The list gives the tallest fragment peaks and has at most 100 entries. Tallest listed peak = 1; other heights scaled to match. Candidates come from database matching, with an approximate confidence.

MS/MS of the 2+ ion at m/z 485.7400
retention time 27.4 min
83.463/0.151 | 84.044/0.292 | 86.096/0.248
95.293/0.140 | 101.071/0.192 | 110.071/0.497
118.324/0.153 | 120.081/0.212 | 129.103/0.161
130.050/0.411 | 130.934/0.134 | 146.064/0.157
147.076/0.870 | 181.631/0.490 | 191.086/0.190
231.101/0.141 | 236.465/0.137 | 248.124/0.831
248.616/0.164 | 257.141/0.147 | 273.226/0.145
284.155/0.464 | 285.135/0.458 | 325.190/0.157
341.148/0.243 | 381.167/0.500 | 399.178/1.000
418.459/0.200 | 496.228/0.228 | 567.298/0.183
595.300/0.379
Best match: HFNPVQTQ (very high, 99%)
Modifications: none
Elemental formula: C43H63N13O13
Backbone bonds with an ion: 6 of 7
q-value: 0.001
Neutral mass: 969.465 Da
Peak annotations: 84.044 (immonium Q-NH3); 101.071 (immonium Q); 110.071 (immonium H); 120.081 (immonium F); 130.050 (y1-NH3); 147.076 (y1); 231.101 (y2-NH3); 248.124 (y2); 248.616 (b4++); 257.141 (a2); 285.135 (b2); 381.167 (b3-H2O); 399.178 (b3); 496.228 (b4); 595.300 (b5)

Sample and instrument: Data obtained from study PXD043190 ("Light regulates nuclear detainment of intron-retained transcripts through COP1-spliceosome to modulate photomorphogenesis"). Derived from Arabidopsis thaliana. Sample conditions: genotype: DCS1 overexpression (YFP tag); treatment: immunoprecipitation bait DCS1 (YFP tag). Protease for the digest: trypsin. Recorded with HCD fragmentation (instrument: Orbitrap Fusion).